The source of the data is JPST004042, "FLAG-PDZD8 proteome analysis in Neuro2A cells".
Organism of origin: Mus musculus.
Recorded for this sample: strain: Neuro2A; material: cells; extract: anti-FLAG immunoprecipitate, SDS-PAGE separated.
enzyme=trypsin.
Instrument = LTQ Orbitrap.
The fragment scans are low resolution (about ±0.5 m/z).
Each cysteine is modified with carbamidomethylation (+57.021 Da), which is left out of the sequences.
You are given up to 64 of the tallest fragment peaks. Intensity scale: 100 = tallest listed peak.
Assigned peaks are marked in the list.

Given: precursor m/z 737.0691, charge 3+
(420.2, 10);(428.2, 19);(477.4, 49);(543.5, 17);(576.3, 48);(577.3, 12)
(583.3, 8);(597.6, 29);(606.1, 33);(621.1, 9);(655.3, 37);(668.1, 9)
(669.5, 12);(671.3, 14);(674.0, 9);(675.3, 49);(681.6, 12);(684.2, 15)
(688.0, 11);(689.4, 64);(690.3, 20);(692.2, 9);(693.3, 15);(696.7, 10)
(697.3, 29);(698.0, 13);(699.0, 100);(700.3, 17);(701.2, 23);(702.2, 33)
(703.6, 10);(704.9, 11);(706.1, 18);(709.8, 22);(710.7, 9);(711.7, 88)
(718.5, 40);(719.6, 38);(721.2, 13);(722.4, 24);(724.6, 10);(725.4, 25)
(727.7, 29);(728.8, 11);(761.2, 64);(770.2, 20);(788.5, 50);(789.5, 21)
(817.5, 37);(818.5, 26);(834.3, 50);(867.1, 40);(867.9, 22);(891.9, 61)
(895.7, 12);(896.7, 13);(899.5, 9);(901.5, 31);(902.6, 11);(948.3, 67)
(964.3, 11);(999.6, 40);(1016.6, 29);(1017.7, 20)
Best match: unidentified
Observed mass: 2208.185 Da